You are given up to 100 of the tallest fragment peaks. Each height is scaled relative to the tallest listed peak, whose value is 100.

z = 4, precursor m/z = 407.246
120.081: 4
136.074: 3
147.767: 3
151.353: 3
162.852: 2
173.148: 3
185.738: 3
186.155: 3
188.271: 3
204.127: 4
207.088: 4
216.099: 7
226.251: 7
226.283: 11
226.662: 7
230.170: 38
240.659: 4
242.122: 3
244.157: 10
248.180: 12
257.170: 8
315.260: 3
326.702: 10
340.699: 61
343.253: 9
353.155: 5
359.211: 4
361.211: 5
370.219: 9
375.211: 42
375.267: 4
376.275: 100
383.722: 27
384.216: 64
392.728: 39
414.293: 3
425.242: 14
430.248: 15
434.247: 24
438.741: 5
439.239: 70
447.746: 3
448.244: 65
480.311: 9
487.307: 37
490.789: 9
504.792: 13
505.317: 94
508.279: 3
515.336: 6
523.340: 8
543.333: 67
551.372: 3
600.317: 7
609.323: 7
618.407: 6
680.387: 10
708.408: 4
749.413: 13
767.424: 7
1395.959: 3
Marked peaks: 376.275 = y(1), 505.317 = y(2), 439.239 = b(6)-H2O++, 543.333 = b(3), 448.244 = b(6)++, 384.216 = b(5)++, 340.699 = b(4)++, 375.211 = b(5)-H2O++, 230.170 = cleaved tag, 487.307 = y(2)-H2O, 430.248 = b(2), 504.792 = b(7)++, 749.413 = b(5)-H2O, 244.157 = y(2)-H2O++, 680.387 = b(4), 767.424 = b(5), 216.099 = internal-SQ, 515.336 = a(3), 618.407 = y(3), 353.155 = internal-HSQ, 359.211 = b(1)
Best match: (tmt)-EAIHSQLLEK(tmt)
Est. probability: 99%
Alternatives: none found
Modifications: a TMT 6/10/11-plex tag on the N-terminus and a TMT 6/10/11-plex tag on K10; Formula: C67[13C]8H126N16[15N]2O21; Calculated mass: 1624.9554 Da; Explained intensity: 71%; Cleavages seen: 9 of 9; Protein's organism: Homo sapiens

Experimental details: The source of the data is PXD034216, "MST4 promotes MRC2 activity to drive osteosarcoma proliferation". organism=Homo sapiens. Conditions of this sample: strain: SaOS-2; material: osteosarcoma cells; tmt mix: MST4 overexpression and empty vector control, three replicates each. Proteolysis was carried out with trypsin. MS instrument: Orbitrap Fusion | fragmentation: HCD.